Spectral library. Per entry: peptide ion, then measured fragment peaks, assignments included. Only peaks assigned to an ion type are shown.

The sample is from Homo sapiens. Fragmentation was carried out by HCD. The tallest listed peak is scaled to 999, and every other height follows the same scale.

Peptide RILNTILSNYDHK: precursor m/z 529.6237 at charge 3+
110.071  170 [imm(H)]; 129.102  188 [y1-H2O+]; 130.086  31 [y1-NH3+]; 136.075  73 [imm(Y)]
147.112  101 [y1+]; 187.143  376 [internal TI-CO]; 199.179  285 [internal IL-CO]; 201.122  70 [internal LS]
215.138  128 [internal TI]; 227.175  275 [internal IL]; 253.091  41 [internal DH]; 266.160  170 [y2-H2O+]
270.191  42 [b2+]; 284.171  240 [y2+]; 290.681  40 [b5-H2O++]; 299.686  32 [b5++]
383.275  83 [b3+]; 399.199  28 [y3+]; 497.317  236 [b4+]; 562.264  33 [y4+]
570.370  300 [a5+]; 580.354  308 [b5-H2O+]; 598.365  999 [b5+]; 676.299  171 [y5+]
683.449  161 [a6+]; 711.447  301 [b6+]; 745.326  84 [y6-H2O+]; 763.331  239 [y6+]
824.526  30 [b7+]; 858.410  92 [y7-H2O+]; 876.418  311 [y7+]
Reliability: 0.99

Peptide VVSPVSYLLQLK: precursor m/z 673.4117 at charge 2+
129.104  114 [y1-H2O+]; 130.087  51 [y1-NH3+]; 136.077  98 [imm(Y)]; 147.114  94 [y1+]
157.099  165 [internal SP-CO]; 169.135  322 [internal PV-CO]; 171.151  916 [a2+]; 185.094  214 [internal SP]
187.109  106 [internal VS]; 197.130  215 [internal PV]; 199.146  652 [b2+]; 242.152  53 [internal LQ]
251.105  37 [internal SY]; 260.199  112 [y2+]; 266.152  122 [internal VSP-H2O]; 268.168  32 [b3-H2O+]
284.163  235 [internal VSP]; 286.179  180 [b3+]; 355.237  61 [internal LLQ]; 364.190  82 [internal SYL]
370.249  64 [y3-H2O+]; 371.195  62 [internal SPVS]; 371.234  66 [y3-NH3+]; 388.259  131 [y3+]
447.230  42 [internal PVSY]; 477.277  54 [internal SYLL]; 501.344  243 [y4+]; 521.824  48 [y9-H2O++]
530.829  383 [y9++]; 560.314  71 [internal PVSYL]; 565.341  89 [y10-H2O++]; 574.346  163 [y10++]
614.429  203 [y5+]; 777.493  269 [y6+]; 864.526  999 [y7+]; 963.596  326 [y8+]
1060.650  512 [y9+]; 1147.683  661 [y10+]; 1246.752  35 [y11+]
Reliability: 0.99

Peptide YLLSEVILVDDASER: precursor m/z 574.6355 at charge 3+
136.075  152 [imm(Y)]; 175.118  96 [y1+]; 183.113  21 [internal LS-H2O]; 185.164  103 [internal VI-CO]
199.180  49 [internal LL-CO]; 201.123  25 [internal LS]; 213.159  56 [internal VI]; 215.102  34 [internal VD]
217.081  49 [internal SE]; 227.175  49 [internal LL]; 231.060  21 [internal DD]; 249.159  194 [a2+]
277.154  140 [b2+]; 298.139  24 [internal SEV-H2O]; 304.161  23 [y2+]; 312.154  40 [internal LSE-H2O]
316.149  85 [internal SEV]; 328.186  21 [internal LVD]; 330.128  23 [internal VDD]; 330.165  37 [internal LSE]
374.167  29 [y3-NH3+]; 390.238  68 [b3+]; 391.193  124 [y3+]; 429.233  101 [internal LSEV]
462.229  376 [y4+]; 577.256  386 [y5+]; 588.304  56 [b5-H2O+]; 606.312  81 [b5+]
674.270  44 [y6-H2O+]; 675.260  29 [y6-NH3+]; 677.384  55 [a6+]; 687.369  149 [b6-H2O+]
692.282  999 [y6+]; 705.379  284 [b6+]; 790.471  28 [a7+]; 791.350  658 [y7+]
800.453  71 [b7-H2O+]; 818.463  162 [b7+]; 904.433  340 [y8+]; 931.547  36 [b8+]
1017.517  71 [y9+]
Reliability: 0.99

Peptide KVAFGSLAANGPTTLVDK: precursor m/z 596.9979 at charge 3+
120.080  410 [imm(F)]; 129.102  903 [y1-H2O+]; 130.086  222 [y1-NH3+]; 143.081  107 [internal AA]
147.112  397 [y1+]; 171.112  157 [internal VA]; 186.087  128 [internal AN]; 215.138  105 [internal TL]
244.128  96 [y2-H2O+]; 262.139  853 [y2+]; 271.212  92 [a3+]; 281.196  99 [b3-H2O+]
299.206  152 [b3+]; 361.206  467 [y3+]; 387.223  430 [y7++]; 413.239  126 [internal PTTL]
474.290  454 [y4+]; 572.317  394 [b6-H2O+]; 575.339  648 [y5+]; 590.328  606 [b6+]
675.414  167 [a7+]; 676.385  525 [y6+]; 685.399  205 [b7-H2O+]; 703.411  999 [b7+]
746.451  154 [a8+]; 756.438  150 [b8-H2O+]; 773.437  840 [y7+]; 774.445  980 [b8+]
830.458  627 [y8+]; 845.488  259 [b9+]; 927.475  344 [y9-NH3+]; 944.498  293 [y9+]
998.518  407 [y10-NH3+]; 1015.542  121 [y10+]; 1069.556  185 [y11-NH3+]
Reliability: 0.99

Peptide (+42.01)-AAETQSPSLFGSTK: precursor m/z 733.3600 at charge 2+
120.081  467 [imm(F)]; 129.102  999 [y1-H2O+]; 130.086  329 [y1-NH3+]; 147.112  438 [y1+]
157.097  216 [a2+]; 167.081  117 [b2-H2O+]; 185.092  943 [b2+]; 248.160  99 [y2+]
284.124  347 [internal AET-H2O]; 302.135  123 [internal AET]; 314.134  492 [b3+]; 317.147  132 [internal TQS]
392.213  423 [y4+]; 397.171  140 [b4-H2O+]; 415.179  110 [b4+]; 539.284  391 [y5+]
739.393  92 [y7+]; 836.448  779 [y8+]; 923.483  745 [y9+]
Reliability: 0.99